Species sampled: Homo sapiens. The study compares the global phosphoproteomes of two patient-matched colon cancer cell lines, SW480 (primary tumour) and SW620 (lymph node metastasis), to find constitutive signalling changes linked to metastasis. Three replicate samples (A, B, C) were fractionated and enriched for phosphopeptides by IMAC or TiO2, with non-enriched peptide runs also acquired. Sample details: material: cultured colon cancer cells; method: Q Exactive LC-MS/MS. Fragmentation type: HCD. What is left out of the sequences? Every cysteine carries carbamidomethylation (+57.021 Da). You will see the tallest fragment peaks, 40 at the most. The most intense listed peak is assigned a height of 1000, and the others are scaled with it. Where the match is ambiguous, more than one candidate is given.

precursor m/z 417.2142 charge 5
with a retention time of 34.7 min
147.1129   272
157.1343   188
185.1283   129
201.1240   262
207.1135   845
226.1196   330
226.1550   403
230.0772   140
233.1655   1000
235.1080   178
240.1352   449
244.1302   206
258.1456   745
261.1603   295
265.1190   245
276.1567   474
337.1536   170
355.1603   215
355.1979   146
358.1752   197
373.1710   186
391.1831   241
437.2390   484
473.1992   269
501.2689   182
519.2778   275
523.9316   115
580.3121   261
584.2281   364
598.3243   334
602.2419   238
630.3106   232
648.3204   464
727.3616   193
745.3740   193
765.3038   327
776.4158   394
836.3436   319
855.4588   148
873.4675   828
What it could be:
* FLAYEDKNDIPKEKDEK, very strong
Mods: none | Calculated monoisotopic mass: 2081.0317 Da | Precursor error: +1.4 ppm | Intensity explained: 73%
Peak labels: 233.1655 [a2]; 207.1135 [internal-AY-28]; 873.4675 [y7]; 258.1456 [y2-18]; 437.2390 [y7^2+]; 276.1567 [y2]; 648.3204 [y5]; 226.1550 [internal-PK]; 776.4158 [y6]; 598.3243 [internal-PKEKD]; 261.1603 [b2]; 519.2778 [y4]; 147.1129 [y1]; 473.1992 [internal-DKND]; 391.1831 [y3]; 630.3106 [y5-18]; 244.1302 [internal-DK]; 358.1752 [internal-DKN]; 727.3616 [internal-PKEKDE]; 157.1343 [internal-LA-28]; 373.1710 [y3-18]; 501.2689 [y4-18]; 235.1080 [internal-AY]; 855.4588 [y7-18]; 355.1979 [internal-PKE]; 230.0772 [internal-ND]; 185.1283 [internal-LA]